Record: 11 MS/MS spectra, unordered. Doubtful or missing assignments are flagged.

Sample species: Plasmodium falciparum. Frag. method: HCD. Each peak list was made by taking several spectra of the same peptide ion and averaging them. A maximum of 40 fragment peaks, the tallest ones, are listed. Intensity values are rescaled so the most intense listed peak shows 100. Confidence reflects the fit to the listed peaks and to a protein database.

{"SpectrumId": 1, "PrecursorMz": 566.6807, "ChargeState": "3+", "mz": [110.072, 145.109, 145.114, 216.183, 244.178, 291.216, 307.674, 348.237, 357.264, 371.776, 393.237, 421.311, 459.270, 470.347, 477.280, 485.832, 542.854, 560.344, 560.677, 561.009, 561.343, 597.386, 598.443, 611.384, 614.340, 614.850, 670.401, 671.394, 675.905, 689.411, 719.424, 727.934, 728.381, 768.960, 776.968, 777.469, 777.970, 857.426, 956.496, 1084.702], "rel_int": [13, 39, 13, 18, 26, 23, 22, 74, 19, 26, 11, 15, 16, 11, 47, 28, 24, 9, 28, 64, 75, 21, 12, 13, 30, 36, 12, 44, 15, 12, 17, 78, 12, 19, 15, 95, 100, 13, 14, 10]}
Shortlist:
  (itraq4)-VLIK(itraq4)VENHEGK(itraq4) (confident, 99%)
Theoretical neutral mass: 1697.0201 Da; Bonds covered: 10 of 10
Peak assignments:
* 291.216 = y1
* 348.237 = y2
* 477.280 = y3
* 614.340 = y4
* 307.674 = y4++
* 728.381 = y5
* 857.426 = y6
* 956.496 = y7
* 614.850 = y8++
* 671.394 = y9++
* 727.934 = y10++
* 244.178 = b1
* 357.264 = b2
* 470.347 = b3
* 371.776 = b4++
* 421.311 = b5++
* 485.832 = b6++
* 1084.702 = b7
* 542.854 = b7++
* 611.384 = b8++
* 675.905 = b9++
* 459.270 = y3-H2O
* 719.424 = y10-NH3++
* 216.183 = a1
* 560.677 = precursor-H2O+++
* 561.009 = precursor-NH3+++
* 598.443 = internal LIK(itraq4)V
* 110.072 = imm H
* 145.109 = intact tag
* 561.343 = precursor-NH3+++ isotope

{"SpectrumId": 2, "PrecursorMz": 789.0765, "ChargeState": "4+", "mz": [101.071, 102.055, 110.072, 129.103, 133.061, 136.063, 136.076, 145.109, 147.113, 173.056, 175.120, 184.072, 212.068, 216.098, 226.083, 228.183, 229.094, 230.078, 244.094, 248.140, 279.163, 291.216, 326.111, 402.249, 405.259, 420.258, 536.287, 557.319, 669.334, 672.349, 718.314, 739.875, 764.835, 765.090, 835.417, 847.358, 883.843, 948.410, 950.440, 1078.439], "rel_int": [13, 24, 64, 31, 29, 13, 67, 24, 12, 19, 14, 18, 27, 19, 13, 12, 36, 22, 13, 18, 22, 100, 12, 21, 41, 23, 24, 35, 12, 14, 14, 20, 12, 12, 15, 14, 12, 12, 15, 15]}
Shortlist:
  (itraq4)-TNTC(cam)NNNDHHNDDS(ph)INLDYDHEK(itraq4) (likely, 75%)
  (itraq4)-T(ph)NTC(cam)NNNDHHNDDSINLDYDHEK(itraq4) (unlikely, 5%)
  (itraq4)-TNT(ph)C(cam)NNNDHHNDDSINLDYDHEK(itraq4) (unlikely, 5%)
Peak assignments (first sequence):
* 291.216 = y1
* 420.258 = y2
* 557.319 = y3
* 279.163 = y3++
* 672.349 = y4
* 835.417 = y5
* 950.440 = y6
* 1078.439 = b8
* 402.249 = y2-H2O
* 216.098 = internal NT
* 229.094 = internal NN
* 230.078 = internal ND
* 102.055 = imm E
* 110.072 = imm H
* 136.076 = imm Y
* 145.109 = intact tag

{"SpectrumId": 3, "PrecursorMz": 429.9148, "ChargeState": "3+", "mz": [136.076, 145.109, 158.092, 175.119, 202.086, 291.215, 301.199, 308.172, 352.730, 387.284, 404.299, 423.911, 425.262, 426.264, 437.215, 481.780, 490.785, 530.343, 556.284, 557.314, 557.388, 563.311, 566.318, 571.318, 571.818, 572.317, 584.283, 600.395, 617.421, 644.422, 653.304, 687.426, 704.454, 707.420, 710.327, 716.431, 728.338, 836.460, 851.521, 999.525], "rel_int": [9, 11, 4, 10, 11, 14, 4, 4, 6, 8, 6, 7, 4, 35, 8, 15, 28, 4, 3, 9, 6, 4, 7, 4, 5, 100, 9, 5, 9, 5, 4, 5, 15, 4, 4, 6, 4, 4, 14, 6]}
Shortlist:
  (itraq4)-YEFSGLK(itraq4)R (confident, 99%)
Theoretical neutral mass: 1286.7227 Da; Bonds covered: 6 of 7
Peak assignments:
* 175.119 = y1
* 617.421 = y4
* 704.454 = y5
* 352.730 = y5++
* 851.521 = y6
* 426.264 = y6++
* 490.785 = y7++
* 308.172 = b1
* 437.215 = b2
* 584.283 = b3
* 728.338 = b5
* 557.314 = b7++
* 158.092 = y1-NH3
* 600.395 = y4-NH3
* 687.426 = y5-NH3
* 481.780 = y7-H2O++
* 653.304 = b4-H2O
* 710.327 = b5-H2O
* 556.284 = a3
* 423.911 = precursor-H2O+++
* 530.343 = internal SGLK(itraq4)
* 136.076 = imm Y
* 145.109 = intact tag

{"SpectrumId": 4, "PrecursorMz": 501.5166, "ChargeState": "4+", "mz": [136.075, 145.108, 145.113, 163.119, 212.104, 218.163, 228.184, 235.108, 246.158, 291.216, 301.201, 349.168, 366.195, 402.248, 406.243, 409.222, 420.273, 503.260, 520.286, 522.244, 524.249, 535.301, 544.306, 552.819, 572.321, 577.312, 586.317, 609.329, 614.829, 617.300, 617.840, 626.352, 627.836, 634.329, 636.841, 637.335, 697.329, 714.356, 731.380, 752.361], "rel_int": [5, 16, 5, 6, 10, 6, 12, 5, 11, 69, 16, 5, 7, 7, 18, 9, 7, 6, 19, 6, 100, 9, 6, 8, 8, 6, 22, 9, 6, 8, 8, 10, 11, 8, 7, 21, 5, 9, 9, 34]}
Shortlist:
  (itraq4)-TYDLDFK(itraq4)TPNNDK(itraq4) (confident, 99%)
Theoretical neutral mass: 2002.0373 Da; Bonds covered: 12 of 12; Protein's organism: Plasmodium falciparum
Peak assignments:
* 291.216 = y1
* 406.243 = y2
* 520.286 = y3
* 634.329 = y4
* 731.380 = y5
* 366.195 = y5++
* 552.819 = y7++
* 626.352 = y8++
* 246.158 = b1
* 409.222 = b2
* 524.249 = b3
* 637.335 = b4
* 752.361 = b5
* 586.317 = b7++
* 636.841 = b8++
* 503.260 = y3-NH3
* 617.300 = y4-NH3
* 714.356 = y5-NH3
* 544.306 = y7-NH3++
* 617.840 = y8-NH3++
* 577.312 = b7-H2O++
* 627.836 = b8-H2O++
* 218.163 = a1
* 609.329 = a4
* 212.104 = internal PN
* 420.273 = internal FK(itraq4)
* 535.301 = internal DFK(itraq4)
* 136.075 = imm Y
* 145.108 = intact tag

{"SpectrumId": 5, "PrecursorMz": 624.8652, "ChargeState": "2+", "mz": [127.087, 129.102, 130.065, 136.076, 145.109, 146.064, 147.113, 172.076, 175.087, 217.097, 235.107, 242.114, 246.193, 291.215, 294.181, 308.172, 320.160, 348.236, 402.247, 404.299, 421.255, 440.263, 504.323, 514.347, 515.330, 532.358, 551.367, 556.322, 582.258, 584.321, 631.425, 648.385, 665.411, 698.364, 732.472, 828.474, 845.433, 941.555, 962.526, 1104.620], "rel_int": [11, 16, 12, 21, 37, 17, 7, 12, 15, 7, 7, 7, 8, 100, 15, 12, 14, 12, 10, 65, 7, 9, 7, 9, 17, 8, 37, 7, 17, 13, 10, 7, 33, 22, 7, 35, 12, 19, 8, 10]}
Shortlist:
  (itraq4)-YIYNFIK(itraq4) (confident, 99%)
Theoretical neutral mass: 1247.7158 Da; Bonds covered: 6 of 6
Peak assignments:
* 291.215 = y1
* 404.299 = y2
* 551.367 = y3
* 665.411 = y4
* 828.474 = y5
* 941.555 = y6
* 308.172 = b1
* 421.255 = b2
* 584.321 = b3
* 698.364 = b4
* 845.433 = b5
* 648.385 = y4-NH3
* 556.322 = a3
* 136.076 = imm Y
* 145.109 = intact tag

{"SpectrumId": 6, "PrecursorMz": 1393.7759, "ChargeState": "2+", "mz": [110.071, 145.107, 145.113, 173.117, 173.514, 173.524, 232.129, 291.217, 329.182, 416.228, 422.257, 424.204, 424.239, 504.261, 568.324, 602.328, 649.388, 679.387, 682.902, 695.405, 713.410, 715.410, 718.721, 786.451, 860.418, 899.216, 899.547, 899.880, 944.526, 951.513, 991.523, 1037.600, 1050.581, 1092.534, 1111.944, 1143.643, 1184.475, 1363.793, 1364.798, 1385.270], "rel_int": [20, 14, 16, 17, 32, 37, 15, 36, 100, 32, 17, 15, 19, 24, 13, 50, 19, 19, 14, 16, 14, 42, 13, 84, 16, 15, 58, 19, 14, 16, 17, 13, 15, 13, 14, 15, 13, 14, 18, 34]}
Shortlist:
  (itraq4)-VGDSVIAIHGIK(itraq4)EEVSGGTNLMK(itraq4) (probable, 90%)
Theoretical neutral mass: 2785.5373 Da; Bonds covered: 10 of 22
Peak assignments:
* 291.217 = y1
* 422.257 = y2
* 649.388 = y4
* 951.513 = y8
* 1050.581 = y9
* 944.526 = y15++
* 416.228 = b3
* 602.328 = b5
* 715.410 = b6
* 786.451 = b7
* 899.547 = b8
* 1385.270 = precursor-NH3++
* 329.182 = internal TNL
* 110.071 = imm H
* 145.107 = intact tag

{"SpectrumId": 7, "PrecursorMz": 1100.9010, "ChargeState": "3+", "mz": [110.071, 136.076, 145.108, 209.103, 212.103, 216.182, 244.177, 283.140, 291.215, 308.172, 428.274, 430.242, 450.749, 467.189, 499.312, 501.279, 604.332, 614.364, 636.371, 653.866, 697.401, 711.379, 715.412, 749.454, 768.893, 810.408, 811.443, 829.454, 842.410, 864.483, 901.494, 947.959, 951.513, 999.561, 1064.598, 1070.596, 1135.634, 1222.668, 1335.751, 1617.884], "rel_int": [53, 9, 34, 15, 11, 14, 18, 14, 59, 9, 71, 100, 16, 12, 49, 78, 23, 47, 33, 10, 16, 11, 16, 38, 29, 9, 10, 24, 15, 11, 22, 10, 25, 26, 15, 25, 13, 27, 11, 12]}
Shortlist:
  (itraq4)-VADALTNAVAHVDDM(ox)PNALSALSDLHAHK(itraq4) (confident, 99%)
Theoretical neutral mass: 3299.6812 Da; Bonds covered: 25 of 28
Peak assignments:
* 291.215 = y1
* 428.274 = y2
* 499.312 = y3
* 636.371 = y4
* 749.454 = y5
* 864.483 = y6
* 951.513 = y7
* 1064.598 = y8
* 1135.634 = y9
* 1222.668 = y10
* 1335.751 = y11
* 1617.884 = y14
* 244.177 = b1
* 430.242 = b3
* 501.279 = b4
* 614.364 = b5
* 715.412 = b6
* 829.454 = b7
* 999.561 = b9
* 1070.596 = b10
* 604.332 = b11++
* 653.866 = b12++
* 711.379 = b13++
* 768.893 = b14++
* 842.410 = b15++
* 947.959 = b17++
* 697.401 = b6-H2O
* 811.443 = b7-H2O
* 216.182 = a1
* 209.103 = internal AH
* 212.103 = internal PN
* 283.140 = internal PNA
* 308.172 = internal VAH
* 467.189 = internal HVDD
* 110.071 = imm H
* 145.108 = intact tag

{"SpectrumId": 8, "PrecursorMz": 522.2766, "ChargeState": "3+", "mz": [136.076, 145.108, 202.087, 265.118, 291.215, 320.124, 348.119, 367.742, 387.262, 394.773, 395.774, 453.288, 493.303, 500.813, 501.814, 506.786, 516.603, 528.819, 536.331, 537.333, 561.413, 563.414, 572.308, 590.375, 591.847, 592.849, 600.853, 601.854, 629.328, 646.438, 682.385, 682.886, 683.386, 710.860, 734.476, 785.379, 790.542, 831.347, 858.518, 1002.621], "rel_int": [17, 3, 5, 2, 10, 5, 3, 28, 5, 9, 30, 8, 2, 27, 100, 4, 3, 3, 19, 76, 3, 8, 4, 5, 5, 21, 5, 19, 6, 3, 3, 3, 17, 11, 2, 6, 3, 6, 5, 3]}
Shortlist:
  (itraq4)-YNMYDGNK(itraq4)K(itraq4) (confident, 99%)
Theoretical neutral mass: 1563.8081 Da; Bonds covered: 6 of 8; Protein's organism: Plasmodium falciparum
Peak assignments:
* 291.215 = y1
* 563.414 = y2
* 734.476 = y4
* 367.742 = y4++
* 506.786 = y6++
* 572.308 = y7++
* 629.328 = y8++
* 831.347 = b5
* 516.603 = precursor-NH3+++
* 136.076 = imm Y
* 145.108 = intact tag

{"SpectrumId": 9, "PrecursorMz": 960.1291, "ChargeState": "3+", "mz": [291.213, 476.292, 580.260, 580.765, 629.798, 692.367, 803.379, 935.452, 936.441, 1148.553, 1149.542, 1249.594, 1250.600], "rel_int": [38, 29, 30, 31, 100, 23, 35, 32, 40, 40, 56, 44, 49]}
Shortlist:
  (itraq4)-VQGENMQNNVEEITGGVNESEGQK(itraq4) (probable, 90%)
Theoretical neutral mass: 2877.3654 Da; Bonds covered: 7 of 23
Peak assignments:
* 291.213 = y1
* 476.292 = y3
* 692.367 = y5
* 935.452 = y7
* 1148.553 = y10
* 1249.594 = y11
* 803.379 = b6
* 1149.542 = y10 isotope
* 1250.600 = y11 isotope

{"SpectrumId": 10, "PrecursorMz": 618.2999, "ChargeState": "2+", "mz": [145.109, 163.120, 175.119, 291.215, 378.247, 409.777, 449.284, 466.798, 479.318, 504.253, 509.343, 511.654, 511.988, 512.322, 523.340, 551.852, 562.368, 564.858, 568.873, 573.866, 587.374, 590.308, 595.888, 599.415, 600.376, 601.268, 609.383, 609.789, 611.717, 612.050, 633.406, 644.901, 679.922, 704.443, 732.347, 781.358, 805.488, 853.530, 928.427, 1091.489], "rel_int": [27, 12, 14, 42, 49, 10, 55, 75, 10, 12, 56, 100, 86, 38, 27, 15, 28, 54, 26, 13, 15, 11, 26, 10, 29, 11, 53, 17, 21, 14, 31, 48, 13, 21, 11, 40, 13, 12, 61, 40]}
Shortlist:
  (itraq4)-YFYNNTNR (probable, 90%)
Theoretical neutral mass: 1234.5853 Da; Bonds covered: 4 of 7
Peak assignments:
* 175.119 = y1
* 504.253 = y4
* 781.358 = y6
* 928.427 = y7
* 732.347 = b4
* 601.268 = y5-NH3
* 590.308 = a3
* 609.789 = precursor-NH3++
* 145.109 = intact tag

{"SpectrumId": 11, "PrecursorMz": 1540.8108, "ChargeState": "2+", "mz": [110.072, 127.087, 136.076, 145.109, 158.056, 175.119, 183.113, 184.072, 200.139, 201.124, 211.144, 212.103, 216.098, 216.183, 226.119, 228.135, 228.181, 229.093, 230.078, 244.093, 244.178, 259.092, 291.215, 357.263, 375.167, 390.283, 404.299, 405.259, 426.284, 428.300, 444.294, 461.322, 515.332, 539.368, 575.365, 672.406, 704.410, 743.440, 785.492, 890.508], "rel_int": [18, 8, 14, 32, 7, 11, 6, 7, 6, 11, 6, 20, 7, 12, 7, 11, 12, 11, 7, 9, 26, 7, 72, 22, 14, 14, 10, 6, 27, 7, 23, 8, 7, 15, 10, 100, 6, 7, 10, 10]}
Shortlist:
  (itraq4)-VISIDIPNYINNNIFSNDSVENAVK(itraq4) (probable, 90%)
Theoretical neutral mass: 3079.6070 Da; Bonds covered: 11 of 24
Peak assignments:
* 291.215 = y1
* 390.283 = y2
* 461.322 = y3
* 575.365 = y4
* 704.410 = y5
* 890.508 = y7
* 244.178 = b1
* 357.263 = b2
* 444.294 = b3
* 672.406 = b5
* 785.492 = b6
* 426.284 = b3-H2O
* 539.368 = b4-H2O
* 216.183 = a1
* 183.113 = internal IS-H2O
* 200.139 = internal IN-CO
* 201.124 = internal IS
* 211.144 = internal IP
* 212.103 = internal PN
* 216.098 = internal EN-CO
* 228.135 = internal IN
* 229.093 = internal NN
* 230.078 = internal ND
* 244.093 = internal EN
* 375.167 = internal PNY
* 136.076 = imm Y
* 145.109 = intact tag